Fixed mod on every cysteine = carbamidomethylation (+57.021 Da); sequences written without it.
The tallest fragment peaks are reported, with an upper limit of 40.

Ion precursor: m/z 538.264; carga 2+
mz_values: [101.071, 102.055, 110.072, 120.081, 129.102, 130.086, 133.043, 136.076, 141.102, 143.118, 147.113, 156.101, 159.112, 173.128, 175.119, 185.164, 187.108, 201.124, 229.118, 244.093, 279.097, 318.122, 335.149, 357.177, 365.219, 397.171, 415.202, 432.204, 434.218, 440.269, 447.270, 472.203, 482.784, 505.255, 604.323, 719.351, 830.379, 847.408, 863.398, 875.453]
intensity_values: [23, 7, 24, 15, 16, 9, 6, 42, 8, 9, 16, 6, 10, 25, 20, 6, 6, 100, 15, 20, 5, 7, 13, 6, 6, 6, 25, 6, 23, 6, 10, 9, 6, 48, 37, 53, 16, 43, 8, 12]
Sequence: DIQDVAVCR
Estimated probability: 0.99
Mods: only the fixed ones
Monoisotopic mass: 1074.5128 Da
Intensity explained: 64%
Protein match: BLOC-2 complex member HPS5 (HPS5, Q9UPZ3)
Location: 329-337
Precursor neutral mass: 1074.513 Da
Order not fixed by the main ion series: D1-I2
Annotated peaks: 175.119 -> y1 | 335.149 -> y2 | 434.218 -> y3 | 505.255 -> y4 | 604.323 -> y5 | 719.351 -> y6 | 847.408 -> y7 | 229.118 -> b2 | 357.177 -> b3 | 472.203 -> b4 | 318.122 -> y2-NH3 | 830.379 -> y7-NH3 | 415.202 -> y7-H2O^2 | 201.124 -> a2 | 244.093 -> internal QD | 101.071 -> imm. Q | 133.043 -> imm. C(cam)

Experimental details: The sample material stems from Homo sapiens. Recorded for this sample: fraction: 07. Digestion: trypsin. Tandem mass spectra were obtained by HCD.